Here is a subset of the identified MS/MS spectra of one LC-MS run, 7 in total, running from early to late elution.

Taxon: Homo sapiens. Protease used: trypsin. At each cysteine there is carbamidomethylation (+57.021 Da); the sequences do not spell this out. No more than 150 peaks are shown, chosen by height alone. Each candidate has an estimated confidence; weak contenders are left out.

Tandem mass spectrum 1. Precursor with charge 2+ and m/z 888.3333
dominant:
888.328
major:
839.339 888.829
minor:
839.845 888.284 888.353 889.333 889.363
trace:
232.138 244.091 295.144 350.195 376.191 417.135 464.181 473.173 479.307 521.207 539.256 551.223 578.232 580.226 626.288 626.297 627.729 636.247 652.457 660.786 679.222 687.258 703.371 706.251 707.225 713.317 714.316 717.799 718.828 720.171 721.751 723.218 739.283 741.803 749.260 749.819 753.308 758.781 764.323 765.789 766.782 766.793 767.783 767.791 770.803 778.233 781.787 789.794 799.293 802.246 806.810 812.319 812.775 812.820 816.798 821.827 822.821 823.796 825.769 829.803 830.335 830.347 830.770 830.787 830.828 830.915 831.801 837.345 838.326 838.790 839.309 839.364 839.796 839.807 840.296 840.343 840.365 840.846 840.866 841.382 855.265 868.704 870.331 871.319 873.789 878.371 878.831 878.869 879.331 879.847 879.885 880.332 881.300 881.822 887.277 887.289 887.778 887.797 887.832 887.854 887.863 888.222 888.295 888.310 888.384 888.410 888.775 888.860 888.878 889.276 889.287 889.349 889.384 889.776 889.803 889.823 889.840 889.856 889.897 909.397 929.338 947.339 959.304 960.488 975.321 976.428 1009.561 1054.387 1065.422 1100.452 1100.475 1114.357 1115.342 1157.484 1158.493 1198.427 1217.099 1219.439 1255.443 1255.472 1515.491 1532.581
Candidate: NQGGYGGSSSS(ph)SSYGSGR as its M+1 isotope
P(correct): 90%
Molecular formula: C66H100N23O33P
Bonds covered: 11 of 17
Peak annotations: 232.14 [y2+] | 376.19 [y4+] | 539.26 [y5+] | 626.29 [y6+] | 660.79 [y14-H3PO4++] | 713.32 [y7+] | 714.32 [y7+ M+1] | 717.80 [y16-H3PO4++] | 766.78 [y16++] | 830.83 [y17++] | 878.83 [parent-H2O++] | 879.33 [parent-NH3++] | 880.33 [y8+] | 887.83 [parent++] | 1054.39 [y10+] | 1100.45 [y12-H3PO4+] | 1157.48 [y13-H3PO4+] | 1158.49 [y13-H3PO4+ M+1] | 1198.43 [y12+] | 1255.47 [y13+] | 1532.58 [y16+]

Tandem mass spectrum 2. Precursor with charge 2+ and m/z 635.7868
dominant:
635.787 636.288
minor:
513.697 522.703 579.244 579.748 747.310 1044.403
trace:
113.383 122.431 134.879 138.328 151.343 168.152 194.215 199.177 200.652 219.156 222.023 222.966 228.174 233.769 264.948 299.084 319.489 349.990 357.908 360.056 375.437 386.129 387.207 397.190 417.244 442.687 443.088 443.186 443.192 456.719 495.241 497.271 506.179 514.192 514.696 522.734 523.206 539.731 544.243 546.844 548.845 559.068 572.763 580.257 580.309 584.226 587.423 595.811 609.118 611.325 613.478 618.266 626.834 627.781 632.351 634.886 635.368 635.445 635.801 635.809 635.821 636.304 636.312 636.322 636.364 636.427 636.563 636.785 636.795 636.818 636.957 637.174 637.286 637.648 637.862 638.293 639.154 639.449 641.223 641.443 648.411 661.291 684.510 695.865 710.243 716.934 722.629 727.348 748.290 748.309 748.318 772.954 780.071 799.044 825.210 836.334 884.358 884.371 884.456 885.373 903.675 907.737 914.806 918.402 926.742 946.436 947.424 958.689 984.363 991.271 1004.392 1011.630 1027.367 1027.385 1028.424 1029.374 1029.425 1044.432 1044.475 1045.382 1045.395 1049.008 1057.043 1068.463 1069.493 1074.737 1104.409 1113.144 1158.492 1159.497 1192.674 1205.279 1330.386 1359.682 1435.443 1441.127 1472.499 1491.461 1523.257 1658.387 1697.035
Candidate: IICHSY(ph)LER
P(correct): 99%
Molecular formula: C52H84N15O18PS
Bonds covered: 5 of 8
Source protein: Inner centromere protein (INCENP, Q9NQS7)
Peak annotations: 387.21 [b3+] | 417.24 [y3+] | 442.69 [y6++] | 443.19 [y6++ M+1] | 443.19 [y6++ M+1] | 513.70 [y7-H2O++] | 514.19 [y7-NH3++] | 522.70 [y7++] | 523.21 [y7++ M+1] | 539.73 [b8-H2O++] | 579.24 [y8++] | 579.75 [y8++ M+1] | 635.79 [parent++] | 747.31 [y5+] | 748.31 [y5+ M+1] | 748.32 [y5+ M+1] | 884.37 [y6+] | 885.37 [y6+ M+1] | 1027.37 [y7-NH3+] | 1044.40 [y7+]

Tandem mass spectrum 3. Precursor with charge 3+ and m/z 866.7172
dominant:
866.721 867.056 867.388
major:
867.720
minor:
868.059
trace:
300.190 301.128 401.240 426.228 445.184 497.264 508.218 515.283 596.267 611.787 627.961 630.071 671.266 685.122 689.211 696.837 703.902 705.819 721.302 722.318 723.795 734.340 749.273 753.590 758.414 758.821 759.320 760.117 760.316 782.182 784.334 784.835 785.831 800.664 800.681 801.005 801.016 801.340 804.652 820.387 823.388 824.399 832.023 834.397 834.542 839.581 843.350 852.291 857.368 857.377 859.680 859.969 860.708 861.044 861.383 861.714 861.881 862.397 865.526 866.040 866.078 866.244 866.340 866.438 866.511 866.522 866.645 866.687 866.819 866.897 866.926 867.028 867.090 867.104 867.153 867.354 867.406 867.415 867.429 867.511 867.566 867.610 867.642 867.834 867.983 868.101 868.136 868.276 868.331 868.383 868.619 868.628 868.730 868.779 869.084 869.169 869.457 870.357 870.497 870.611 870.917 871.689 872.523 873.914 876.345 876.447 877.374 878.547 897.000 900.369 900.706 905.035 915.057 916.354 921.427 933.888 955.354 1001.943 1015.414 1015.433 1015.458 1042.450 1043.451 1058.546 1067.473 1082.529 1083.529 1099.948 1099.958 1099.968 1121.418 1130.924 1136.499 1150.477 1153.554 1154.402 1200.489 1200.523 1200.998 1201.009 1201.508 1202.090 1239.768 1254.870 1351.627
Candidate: VVTTNY(ph)KPVANHQY(ph)NIEYER
P(correct): 90%
Molecular formula: C109H166N30O40P2
Bonds covered: 8 of 19
Source protein: General transcription factor IIF subunit 2 (GTF2F2, P13984)
Peak annotations: 300.19 [b3+] | 401.24 [b4+] | 497.26 [b5-H2O+] | 515.28 [b5+] | 596.27 [y4+] | 758.82 [y11++] | 759.32 [y11++ M+1] | 823.39 [y6+] | 860.71 [parent-H2O+++] | 861.04 [parent-NH3+++] | 861.38 [parent-NH3+++ M+1] | 861.71 [parent-NH3+++ M+2] | 866.72 [parent+++] | 1001.94 [b16++] | 1042.45 [y15++] | 1082.53 [b9+] | 1083.53 [b9+ M+1] | 1153.55 [b10+] | 1200.52 [y18++]

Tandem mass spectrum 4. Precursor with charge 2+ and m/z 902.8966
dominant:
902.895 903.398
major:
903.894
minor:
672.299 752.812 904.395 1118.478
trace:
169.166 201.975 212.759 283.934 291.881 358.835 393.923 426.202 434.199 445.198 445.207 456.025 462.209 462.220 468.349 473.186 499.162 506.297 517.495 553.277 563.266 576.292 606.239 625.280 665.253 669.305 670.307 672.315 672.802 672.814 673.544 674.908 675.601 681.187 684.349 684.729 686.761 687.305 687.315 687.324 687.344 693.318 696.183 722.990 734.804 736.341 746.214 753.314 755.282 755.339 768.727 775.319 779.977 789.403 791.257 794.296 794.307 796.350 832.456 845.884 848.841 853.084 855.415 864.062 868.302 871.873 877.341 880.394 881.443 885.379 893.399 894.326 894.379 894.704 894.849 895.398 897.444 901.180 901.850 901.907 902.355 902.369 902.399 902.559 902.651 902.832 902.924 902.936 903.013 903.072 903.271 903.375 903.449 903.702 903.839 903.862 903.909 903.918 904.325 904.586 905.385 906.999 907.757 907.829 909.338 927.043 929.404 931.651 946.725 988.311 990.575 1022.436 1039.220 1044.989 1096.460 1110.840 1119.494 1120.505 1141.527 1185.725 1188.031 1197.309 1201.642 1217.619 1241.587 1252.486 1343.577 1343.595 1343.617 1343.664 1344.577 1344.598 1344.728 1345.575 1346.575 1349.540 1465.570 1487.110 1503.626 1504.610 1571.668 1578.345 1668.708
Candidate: LTSCPQPLNETSY(ph)SK
P(correct): 98%
Molecular formula: C73H118N19O30PS
Bonds covered: 8 of 14
Source protein: Transcription factor TFIIIB component B'' homolog (BDP1, A6H8Y1)
Peak annotations: 462.21 [b4+] | 665.25 [y5+] | 669.31 [b6-H2O+] | 670.31 [b6-H2O+ M+1] | 672.30 [y11++] | 672.80 [y11++ M+1] | 687.32 [b6+] | 794.30 [y6+] | 894.38 [parent-NH3++] | 897.44 [b8+] | 902.90 [parent++] | 1118.48 [y9+] | 1241.59 [b11+] | 1343.60 [y11+] | 1503.63 [y12+] | 1571.67 [b13+]

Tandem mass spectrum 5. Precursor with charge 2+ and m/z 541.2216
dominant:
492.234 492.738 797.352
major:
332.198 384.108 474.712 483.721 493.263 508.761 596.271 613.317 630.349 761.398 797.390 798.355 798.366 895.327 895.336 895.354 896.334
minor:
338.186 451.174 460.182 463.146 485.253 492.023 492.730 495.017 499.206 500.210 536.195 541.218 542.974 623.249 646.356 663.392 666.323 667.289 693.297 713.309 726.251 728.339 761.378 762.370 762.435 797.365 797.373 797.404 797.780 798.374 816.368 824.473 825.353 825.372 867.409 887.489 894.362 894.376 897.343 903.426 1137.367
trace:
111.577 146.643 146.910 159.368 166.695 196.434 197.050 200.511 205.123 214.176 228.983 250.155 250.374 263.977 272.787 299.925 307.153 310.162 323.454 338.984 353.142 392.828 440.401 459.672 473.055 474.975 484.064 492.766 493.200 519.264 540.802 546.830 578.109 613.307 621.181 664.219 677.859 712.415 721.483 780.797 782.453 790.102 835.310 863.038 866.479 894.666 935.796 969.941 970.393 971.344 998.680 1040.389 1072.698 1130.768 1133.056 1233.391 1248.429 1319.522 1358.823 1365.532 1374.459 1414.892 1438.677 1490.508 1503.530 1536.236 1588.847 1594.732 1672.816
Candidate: SVS(ph)DQFYR
P(correct): 98%
Molecular formula: C44H65N12O18P
Bonds covered: 5 of 7
Source protein: Eukaryotic translation initiation factor 5 (EIF5, P55010)
Peak annotations: 338.19 [y2+] | 485.25 [y3+] | 492.23 [parent-H3PO4++] | 492.74 [parent-H3PO4++ M+1] | 613.31 [y4+] | 726.25 [b6-H2O+] | 728.34 [y5+] | 797.37 [y6-H3PO4+] | 895.34 [y6+] | 896.33 [y6+ M+1] | 897.34 [y6+ M+2]

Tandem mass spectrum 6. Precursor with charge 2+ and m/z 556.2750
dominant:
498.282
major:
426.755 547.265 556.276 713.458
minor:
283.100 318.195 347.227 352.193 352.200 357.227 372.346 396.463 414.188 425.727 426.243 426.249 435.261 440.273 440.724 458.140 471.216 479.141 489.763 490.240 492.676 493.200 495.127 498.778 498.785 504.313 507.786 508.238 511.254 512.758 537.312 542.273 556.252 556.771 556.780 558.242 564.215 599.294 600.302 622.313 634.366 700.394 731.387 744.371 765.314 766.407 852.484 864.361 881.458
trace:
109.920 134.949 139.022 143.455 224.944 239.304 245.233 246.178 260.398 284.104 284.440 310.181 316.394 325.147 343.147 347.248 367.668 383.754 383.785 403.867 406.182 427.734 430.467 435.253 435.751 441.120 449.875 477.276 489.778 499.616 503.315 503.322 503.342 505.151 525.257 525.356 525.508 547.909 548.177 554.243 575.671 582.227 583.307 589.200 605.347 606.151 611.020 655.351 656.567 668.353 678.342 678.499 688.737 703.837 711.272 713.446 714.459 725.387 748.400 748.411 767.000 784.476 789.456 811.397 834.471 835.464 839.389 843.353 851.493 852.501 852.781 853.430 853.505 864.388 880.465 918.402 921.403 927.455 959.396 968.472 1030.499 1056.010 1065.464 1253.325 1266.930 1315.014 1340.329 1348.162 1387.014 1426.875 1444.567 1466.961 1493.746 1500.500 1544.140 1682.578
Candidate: SGSS(ph)PLGVVTK
P(correct): 90%
Lower-ranked matches: SGS(ph)SPLGVVTK, probability 5%
Molecular formula: C44H79N12O19P
Bonds covered: 6 of 10
Source protein: Zinc finger protein 516 (ZNF516, Q92618)
Peak annotations (best match): 347.23 [y3+] | 357.23 [y7++] | 435.26 [y9-H3PO4++] | 440.72 [y8++] | 503.32 [y5+] | 511.25 [b6-H3PO4+] | 512.76 [y10++] | 547.27 [parent-H2O++] | 556.28 [parent++] | 556.78 [parent++ M+1] | 713.46 [y7+] | 714.46 [y7+ M+1] | 765.31 [b8+] | 766.41 [b9-H3PO4+] | 864.39 [b9+] | 880.47 [y8+]

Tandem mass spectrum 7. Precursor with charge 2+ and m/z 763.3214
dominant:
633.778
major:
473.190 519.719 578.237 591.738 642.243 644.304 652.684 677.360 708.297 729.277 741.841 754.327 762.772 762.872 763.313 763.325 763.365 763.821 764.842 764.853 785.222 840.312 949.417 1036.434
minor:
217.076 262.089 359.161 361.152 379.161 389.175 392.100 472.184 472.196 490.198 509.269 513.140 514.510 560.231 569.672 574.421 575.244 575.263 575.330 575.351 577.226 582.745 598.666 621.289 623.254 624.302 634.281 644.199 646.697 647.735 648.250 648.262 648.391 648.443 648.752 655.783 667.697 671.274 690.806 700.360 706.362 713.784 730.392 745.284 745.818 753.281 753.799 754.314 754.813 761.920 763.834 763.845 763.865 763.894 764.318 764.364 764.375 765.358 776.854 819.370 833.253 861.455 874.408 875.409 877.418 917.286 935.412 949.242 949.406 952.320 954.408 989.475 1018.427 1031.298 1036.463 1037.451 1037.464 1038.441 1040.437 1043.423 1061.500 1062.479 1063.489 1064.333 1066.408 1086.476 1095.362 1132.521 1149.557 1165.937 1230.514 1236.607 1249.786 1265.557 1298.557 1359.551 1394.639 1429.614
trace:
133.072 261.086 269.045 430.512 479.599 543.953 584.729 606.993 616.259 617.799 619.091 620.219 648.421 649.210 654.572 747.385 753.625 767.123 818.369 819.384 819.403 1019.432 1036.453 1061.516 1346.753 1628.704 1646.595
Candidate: METQSMY(ph)VSELK
P(correct): 90%
Molecular formula: C61H101N14O25PS2
Bonds covered: 6 of 11
Source protein: TNF receptor-associated factor 6 (TRAF6, Q9Y4K3)
Peak annotations: 261.09 [b2+] | 472.18 [b4-H2O+] | 490.20 [b4+] | 575.33 [y5+] | 577.23 [b5+] | 582.75 [y9++] | 754.31 [parent-H2O++] | 754.81 [parent-NH3++] | 763.31 [parent++] | 763.82 [parent++ M+1] | 818.37 [y6+] | 949.41 [y7+] | 1018.43 [y8-H2O+] | 1019.43 [y8-H2O+ M+1] | 1036.43 [y8+] | 1265.56 [y10+]